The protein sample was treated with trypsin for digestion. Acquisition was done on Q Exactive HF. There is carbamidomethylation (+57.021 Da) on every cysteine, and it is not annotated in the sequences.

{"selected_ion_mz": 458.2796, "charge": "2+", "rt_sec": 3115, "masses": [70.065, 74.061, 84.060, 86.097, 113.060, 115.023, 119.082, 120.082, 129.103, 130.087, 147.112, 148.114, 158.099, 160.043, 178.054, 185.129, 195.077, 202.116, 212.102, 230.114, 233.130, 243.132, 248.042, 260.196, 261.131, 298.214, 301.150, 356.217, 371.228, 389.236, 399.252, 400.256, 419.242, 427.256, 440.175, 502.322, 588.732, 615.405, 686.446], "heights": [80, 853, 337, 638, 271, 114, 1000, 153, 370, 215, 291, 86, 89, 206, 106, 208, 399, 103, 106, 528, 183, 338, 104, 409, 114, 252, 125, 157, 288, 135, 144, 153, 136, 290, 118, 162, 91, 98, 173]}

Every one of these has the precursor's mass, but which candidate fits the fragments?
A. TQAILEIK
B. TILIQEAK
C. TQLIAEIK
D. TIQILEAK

A, namely TQAILEIK. Compare the matched b and y ions: 8 for A, 1 for B, 5 for C and 1 for D.

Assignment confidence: 99%
Marked peaks:
74.061  a1+
86.097  immonium L/I
129.103  y1-H2O+
130.087  y1-NH3+
147.112  y1+
148.114  y1+ isotope
185.129  internal AI
202.116  a2+
212.102  b2-H2O+
230.114  b2+
243.132  internal LE
260.196  y2+
298.214  internal AIL
301.150  b3+
356.217  internal ILE
371.228  y3-H2O+
389.236  y3+
427.256  internal AILE
502.322  y4+
615.405  y5+
686.446  y6+